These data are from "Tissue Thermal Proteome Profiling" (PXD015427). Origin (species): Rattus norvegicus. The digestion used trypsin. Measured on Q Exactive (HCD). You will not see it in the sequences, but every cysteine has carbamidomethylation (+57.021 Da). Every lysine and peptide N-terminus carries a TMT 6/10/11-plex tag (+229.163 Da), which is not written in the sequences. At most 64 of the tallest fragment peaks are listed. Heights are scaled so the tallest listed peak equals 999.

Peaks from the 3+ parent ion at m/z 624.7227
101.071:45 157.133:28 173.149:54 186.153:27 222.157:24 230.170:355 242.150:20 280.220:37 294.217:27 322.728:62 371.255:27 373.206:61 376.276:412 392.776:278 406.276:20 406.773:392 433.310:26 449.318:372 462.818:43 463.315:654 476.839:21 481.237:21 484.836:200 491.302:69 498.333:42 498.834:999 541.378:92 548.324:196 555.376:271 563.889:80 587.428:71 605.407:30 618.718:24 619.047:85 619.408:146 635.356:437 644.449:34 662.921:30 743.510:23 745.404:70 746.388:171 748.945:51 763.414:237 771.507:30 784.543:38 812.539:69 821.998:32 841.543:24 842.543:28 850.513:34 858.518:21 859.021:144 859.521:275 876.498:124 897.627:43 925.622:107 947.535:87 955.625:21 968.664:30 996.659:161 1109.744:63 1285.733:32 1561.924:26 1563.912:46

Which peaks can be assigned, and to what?
y1 = 376.276 | y2 = 491.302 | y3 = 548.324 | y4 = 635.356 | y5 = 763.414 | y6 = 876.498 | y7 = 947.535 | y11 = 1285.733 | b1 = 587.428 | b1(2+) = 294.217 | b2 = 644.449 | b2(2+) = 322.728 | b3(2+) = 371.255 | b4 = 812.539 | b4(2+) = 406.773 | b5 = 925.622 | b5(2+) = 463.315 | b6 = 996.659 | b6(2+) = 498.834 | b7 = 1109.744 | b7(2+) = 555.376 | b8(2+) = 619.408 | b9(2+) = 662.921 | b11(2+) = 748.945 | y5-H2O = 745.404 | y5-NH3 = 746.388 | y5-H2O(2+) = 373.206 | a4 = 784.543 | a5 = 897.627 | a6 = 968.664 | parent-H2O(3+) = 618.718 | parent-NH3(3+) = 619.047 | int. IQ = 242.150 | imm(Q) = 101.071 | cleaved tag = 230.170

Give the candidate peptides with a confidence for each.
  KGPALAIQSGDK | firm

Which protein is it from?
RNA-binding protein 14 (Rbm14, M0R9Q1), residues 153 to 164.

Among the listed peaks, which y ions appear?
y1, y2, y3, y4, y5, y6, y7 and y11.